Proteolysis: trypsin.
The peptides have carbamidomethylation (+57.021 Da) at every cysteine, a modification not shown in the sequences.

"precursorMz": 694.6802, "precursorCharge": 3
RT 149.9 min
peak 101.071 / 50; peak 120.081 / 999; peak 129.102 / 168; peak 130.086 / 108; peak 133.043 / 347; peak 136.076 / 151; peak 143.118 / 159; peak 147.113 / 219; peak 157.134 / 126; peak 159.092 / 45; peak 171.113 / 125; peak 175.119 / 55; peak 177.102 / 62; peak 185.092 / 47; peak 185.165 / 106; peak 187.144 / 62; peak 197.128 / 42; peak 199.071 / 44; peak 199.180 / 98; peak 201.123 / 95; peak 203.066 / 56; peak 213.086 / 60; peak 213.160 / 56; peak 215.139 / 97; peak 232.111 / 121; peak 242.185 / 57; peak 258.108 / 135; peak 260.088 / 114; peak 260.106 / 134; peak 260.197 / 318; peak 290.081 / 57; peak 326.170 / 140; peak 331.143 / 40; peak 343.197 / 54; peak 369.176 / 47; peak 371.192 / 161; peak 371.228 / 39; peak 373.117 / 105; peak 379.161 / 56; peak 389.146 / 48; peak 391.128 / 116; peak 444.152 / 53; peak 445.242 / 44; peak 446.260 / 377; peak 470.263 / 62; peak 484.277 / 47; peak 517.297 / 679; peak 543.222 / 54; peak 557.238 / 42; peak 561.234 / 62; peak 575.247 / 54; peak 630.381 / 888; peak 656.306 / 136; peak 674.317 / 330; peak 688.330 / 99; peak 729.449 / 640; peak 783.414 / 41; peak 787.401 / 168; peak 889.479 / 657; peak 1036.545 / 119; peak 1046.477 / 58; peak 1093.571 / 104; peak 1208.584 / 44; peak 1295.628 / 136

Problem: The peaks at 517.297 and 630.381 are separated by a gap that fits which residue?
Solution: The separation is 113.084, consistent with leucine or isoleucine (L/I) at residue mass 113.084.

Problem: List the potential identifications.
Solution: VACETLLSN(+0.98)GFCVIAGELK
How sure: almost certain, 98%

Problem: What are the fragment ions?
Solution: 120.081 = immonium F, 129.102 = y1-H2O, 130.086 = y1-NH3, 133.043 = immonium C(cam), 143.118 = a2, 147.113 = y1, 171.113 = b2, 185.165 = int(VI-CO), 187.144 = int(TL-CO), 197.128 = int(TL-H2O), 201.123 = int(LS), 203.066 = int(SN(+0.98)), 213.160 = int(VI), 215.139 = int(TL), 232.111 = int(CV-CO), 242.185 = y2-H2O, 258.108 = int(AGE), 260.088 = int(SN(+0.98)G), 260.106 = int(CV), 260.197 = y2, 290.081 = int(CE), 331.143 = b3, 371.192 = int(IAGE), 371.228 = y3-H2O, 373.117 = int(CET-H2O), 391.128 = int(CET), 445.242 = y8++, 446.260 = y4, 517.297 = y5, 543.222 = b5-H2O, 561.234 = b5, 630.381 = y6, 656.306 = b6-H2O, 674.317 = b6, 729.449 = y7, 787.401 = b7, 889.479 = y8, 1036.545 = y9, 1046.477 = b10, 1093.571 = y10, 1295.628 = y12

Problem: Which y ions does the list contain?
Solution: y1, y2, y4, y5, y6, y7, y8, y9, y10 and y12.

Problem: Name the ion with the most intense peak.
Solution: m/z 120.081 represents immonium F, namely the immonium ion of phenylalanine.

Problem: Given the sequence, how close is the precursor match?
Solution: Calc. m/z 694.6797, error +0.7 ppm.

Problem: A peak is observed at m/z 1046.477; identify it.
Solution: The identity of the m/z 1046.477 peak is b10: the first 10 residues (VACETLLSNG), charge 1+.